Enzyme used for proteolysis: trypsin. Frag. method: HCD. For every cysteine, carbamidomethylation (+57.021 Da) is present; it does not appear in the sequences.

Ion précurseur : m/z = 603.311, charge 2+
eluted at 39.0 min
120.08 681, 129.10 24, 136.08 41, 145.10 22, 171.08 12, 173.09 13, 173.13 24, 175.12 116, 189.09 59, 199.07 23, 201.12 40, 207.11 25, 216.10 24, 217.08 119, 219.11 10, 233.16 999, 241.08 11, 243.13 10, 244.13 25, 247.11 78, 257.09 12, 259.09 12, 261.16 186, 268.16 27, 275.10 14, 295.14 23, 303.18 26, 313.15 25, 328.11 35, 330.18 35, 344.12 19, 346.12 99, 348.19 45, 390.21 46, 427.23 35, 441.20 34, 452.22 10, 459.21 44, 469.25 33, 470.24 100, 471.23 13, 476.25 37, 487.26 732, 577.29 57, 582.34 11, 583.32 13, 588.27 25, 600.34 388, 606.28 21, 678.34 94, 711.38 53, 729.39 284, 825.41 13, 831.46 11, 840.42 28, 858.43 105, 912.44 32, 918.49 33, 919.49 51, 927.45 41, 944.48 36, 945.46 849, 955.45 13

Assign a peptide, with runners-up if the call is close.
FISQ[+0.9840]ELPSQR
Certainty: 0.99
Alternatives: none in contention

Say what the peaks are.
  120.08 immonium F
  173.13 int. IS-CO
  175.12 y1
  189.09 int. SQ[+0.9840]-CO
  199.07 int. SQ[+0.9840]-H2O
  201.12 int. IS
  216.10 int. SQ
  217.08 int. SQ[+0.9840]
  233.16 a2
  241.08 int. Q[+0.9840]E-H2O
  243.13 int. EL
  259.09 int. Q[+0.9840]E
  261.16 b2
  295.14 int. PSQ-H2O
  303.18 y2
  313.15 int. PSQ
  328.11 int. SQ[+0.9840]E-H2O
  330.18 b3-H2O
  346.12 int. SQ[+0.9840]E
  348.19 b3
  390.21 y3
  469.25 y4-H2O
  470.24 y4-NH3
  487.26 y4
  582.34 y5-H2O
  588.27 b5-H2O
  600.34 y5
  606.28 b5
  711.38 y6-H2O
  729.39 y6
  840.42 y7-H2O
  858.43 y7
  927.45 y8-H2O
  945.46 y8

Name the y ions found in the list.
y1, y2, y3, y4, y5, y6, y7 and y8.

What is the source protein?
Alpha/beta hydrolase domain-containing protein 17A (ABHD17A, Q96GS6), residues 300 to 309.

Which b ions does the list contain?
b2, b3 and b5.